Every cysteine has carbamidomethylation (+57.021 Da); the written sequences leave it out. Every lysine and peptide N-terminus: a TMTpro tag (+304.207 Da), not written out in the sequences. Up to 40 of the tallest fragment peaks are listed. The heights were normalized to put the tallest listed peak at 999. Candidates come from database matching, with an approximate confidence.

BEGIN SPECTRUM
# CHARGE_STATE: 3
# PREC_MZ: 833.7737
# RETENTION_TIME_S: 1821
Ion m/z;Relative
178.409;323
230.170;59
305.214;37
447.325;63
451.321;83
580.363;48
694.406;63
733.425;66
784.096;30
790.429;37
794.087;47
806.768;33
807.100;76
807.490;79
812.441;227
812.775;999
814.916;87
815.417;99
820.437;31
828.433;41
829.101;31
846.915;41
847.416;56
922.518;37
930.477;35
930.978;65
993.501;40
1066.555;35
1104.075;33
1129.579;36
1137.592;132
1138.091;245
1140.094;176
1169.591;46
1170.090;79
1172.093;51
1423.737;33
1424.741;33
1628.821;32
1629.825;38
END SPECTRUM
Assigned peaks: 451.321 (y1 +K), 580.363 (y2 +E), 694.406 (y3 +N), 807.490 (y4 +L), 922.518 (y5 +D), 1423.737 (y9), 846.915 (b11++), 1628.821 (b11-CH4SO), 812.441 (precursor-CH4SO+++), 305.214 (tag ion), 847.416 (b11++ M+1), 1424.741 (y9 M+1), 1629.825 (b11-CH4SO M+1)
Peptide: M[+15.9949]IERPEPEFQDLNEK (confidence 90%)
Modified residues: oxidation on M1
Chemical formula: C97[13C]14H177N23[15N]4O35S
Theoretical neutral mass: 2498.2972 Da
Precursor mass error: +0.8 ppm
Share of listed intensity explained: 21%
Species: Homo sapiens
Measured neutral mass: 2498.299 Da
Peptide ends: one end was not made by the enzyme
Order taken from the database: M1-E6, P7-Q10

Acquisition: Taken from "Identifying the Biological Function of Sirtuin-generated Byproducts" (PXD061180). Sample: Homo sapiens. Sample conditions: strain: HCT116; material: cell lysate; extract: soluble fraction after 48-58 °C heat gradient; multiplexed treatments: water control, O-acetyl-ADP-ribose, ADP-ribose, nicotinamide, NAD, AMP (1 mM each). The protease used was trypsin. Recorded with HCD fragmentation (instrument: Orbitrap Fusion Lumos).